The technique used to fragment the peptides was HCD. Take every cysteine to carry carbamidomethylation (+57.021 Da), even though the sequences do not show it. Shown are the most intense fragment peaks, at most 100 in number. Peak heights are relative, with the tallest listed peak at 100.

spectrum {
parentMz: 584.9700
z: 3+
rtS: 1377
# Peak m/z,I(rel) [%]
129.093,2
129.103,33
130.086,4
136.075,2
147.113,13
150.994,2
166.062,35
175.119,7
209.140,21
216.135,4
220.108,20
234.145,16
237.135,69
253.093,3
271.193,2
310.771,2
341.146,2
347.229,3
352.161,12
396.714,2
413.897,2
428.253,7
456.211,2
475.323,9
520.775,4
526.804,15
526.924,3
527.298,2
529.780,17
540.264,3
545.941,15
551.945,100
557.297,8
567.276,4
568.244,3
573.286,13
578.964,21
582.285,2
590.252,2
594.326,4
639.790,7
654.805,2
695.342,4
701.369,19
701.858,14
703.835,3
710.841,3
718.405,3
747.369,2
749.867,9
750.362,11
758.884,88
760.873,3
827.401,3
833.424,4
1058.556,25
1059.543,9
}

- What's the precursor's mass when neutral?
  1751.888 Da; that is (m/z − 1.00728) times 3.

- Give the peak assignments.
  147.113 [y1]; 234.145 [y2]; 347.229 [y3]; 475.323 [y4]; 718.405 [y6]; 1058.556 [y9]; 529.780 [y9++]; 701.369 [y12++]; 758.884 [y13++]; 551.945 [y14+++]; 237.135 [b2]; 352.161 [b3]; 695.342 [b6]; 639.790 [b11++]; 703.835 [b12++]; 129.103 [y1-H2O]; 130.086 [y1-NH3]; 216.135 [y2-H2O]; 520.775 [y9-H2O++]; 750.362 [y13-NH3++]; 209.140 [a2]; 578.964 [p-H2O+++]; 253.093 [int HD]; 341.146 [int PQD]

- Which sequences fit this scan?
  VHDSQKPQDQDKLSK
Probability: 99%